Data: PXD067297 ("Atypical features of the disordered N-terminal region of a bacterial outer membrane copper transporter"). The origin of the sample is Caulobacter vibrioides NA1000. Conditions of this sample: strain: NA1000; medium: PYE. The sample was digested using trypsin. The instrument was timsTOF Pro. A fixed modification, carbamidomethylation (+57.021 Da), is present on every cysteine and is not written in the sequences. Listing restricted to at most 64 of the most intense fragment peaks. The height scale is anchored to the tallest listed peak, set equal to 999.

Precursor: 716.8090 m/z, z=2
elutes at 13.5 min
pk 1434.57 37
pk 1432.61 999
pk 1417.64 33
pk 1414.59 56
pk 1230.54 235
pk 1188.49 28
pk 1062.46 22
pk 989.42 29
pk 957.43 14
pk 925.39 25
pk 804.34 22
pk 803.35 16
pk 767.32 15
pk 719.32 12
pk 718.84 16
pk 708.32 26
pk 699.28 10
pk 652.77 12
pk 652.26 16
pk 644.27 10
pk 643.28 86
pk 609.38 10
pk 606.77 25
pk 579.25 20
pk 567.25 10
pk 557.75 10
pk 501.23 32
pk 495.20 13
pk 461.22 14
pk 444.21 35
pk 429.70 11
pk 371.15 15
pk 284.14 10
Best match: SDPAHSAHEGPAGAE (99%)
PTMs: none
Chemical formula: C58H85N19O24
Theoretical neutral mass: 1431.6015 Da
Cleavages seen: 9 of 14
Taxon: Caulobacter vibrioides
Peptide ends: one end was not made by the enzyme
Residues the ladder does not order: S1-D2, S6-H8, P11-A12, G13-A14
Explained peaks:
1432.61	parent
1230.54	y13
643.28	b14(2+)
444.21	y5
501.23	y6
989.42	b10
925.39	y10
606.77	y13-18(2+)
1062.46	y11
579.25	b12(2+)
803.35	b8
371.15	b4
495.20	b10(2+)
567.25	y12(2+)